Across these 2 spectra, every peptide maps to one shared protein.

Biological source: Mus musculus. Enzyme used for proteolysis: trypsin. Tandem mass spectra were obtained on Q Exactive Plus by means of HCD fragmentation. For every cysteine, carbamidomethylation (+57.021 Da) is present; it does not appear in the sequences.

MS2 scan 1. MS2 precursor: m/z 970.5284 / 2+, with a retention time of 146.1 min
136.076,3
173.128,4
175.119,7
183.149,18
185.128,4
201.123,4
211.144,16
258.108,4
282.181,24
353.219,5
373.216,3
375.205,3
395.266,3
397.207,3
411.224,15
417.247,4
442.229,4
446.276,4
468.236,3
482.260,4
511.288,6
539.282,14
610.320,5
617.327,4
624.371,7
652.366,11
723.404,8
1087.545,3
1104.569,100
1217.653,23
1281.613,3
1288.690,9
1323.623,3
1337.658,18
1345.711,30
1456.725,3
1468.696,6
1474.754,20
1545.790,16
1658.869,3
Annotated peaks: 136.076 (imm(Y)), 175.119 (y1), 183.149 (internal PL-CO), 185.128 (b2), 211.144 (internal PL), 258.108 (internal AEG), 282.181 (b3), 353.219 (internal APLA), 395.266 (b4), 411.224 (internal PLAE), 417.247 (y3), 539.282 (internal PLAEGA), 617.327 (y5), 624.371 (a7), 652.366 (b7), 723.404 (b8), 1087.545 (y9-NH3), 1104.569 (y9), 1217.653 (y10), 1288.690 (y11), 1345.711 (y12), 1474.754 (y13), 1545.790 (y14), 1658.869 (y15)
Putative peptide: IAPLAEGALPYNLAELQ[Deamidated]R
Confidence: high

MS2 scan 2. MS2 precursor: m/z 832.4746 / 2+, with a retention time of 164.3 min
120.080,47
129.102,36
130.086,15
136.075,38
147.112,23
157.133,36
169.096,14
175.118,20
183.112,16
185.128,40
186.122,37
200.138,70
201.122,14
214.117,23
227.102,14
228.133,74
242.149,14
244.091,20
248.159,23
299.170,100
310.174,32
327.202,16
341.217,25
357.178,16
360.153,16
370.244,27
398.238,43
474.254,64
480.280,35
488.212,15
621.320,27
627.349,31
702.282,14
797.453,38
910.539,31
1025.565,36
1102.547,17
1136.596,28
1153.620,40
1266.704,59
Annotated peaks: 120.080 (imm(F)), 129.102 (y1-H2O), 130.086 (y1-NH3), 136.075 (imm(Y)), 147.112 (y1), 157.133 (a2), 185.128 (b2), 186.122 (internal NV-CO), 200.138 (internal LN-CO), 214.117 (internal NV), 228.133 (internal LN), 242.149 (internal LQ), 244.091 (internal QD), 299.170 (b3), 310.174 (y2), 327.202 (internal LNV), 341.217 (internal VLQ), 357.178 (internal LQD), 370.244 (a4), 398.238 (b4), 480.280 (y4), 627.349 (y5), 797.453 (y7), 910.539 (y8), 1025.565 (y9), 1136.596 (y10-NH3), 1153.620 (y10), 1266.704 (y11)
Putative peptide: ALNVLQDLGLFGLYK
Confidence: high

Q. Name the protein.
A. Electrogenic aspartate/glutamate antiporter SLC25A12, mitochondrial (Slc25a12, Q8BH59).

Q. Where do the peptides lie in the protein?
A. IAPLAEGALPYNLAELQR (292-309), ALNVLQDLGLFGLYK (468-482).

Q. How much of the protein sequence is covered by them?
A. Coverage = 33/677 residues = 5%.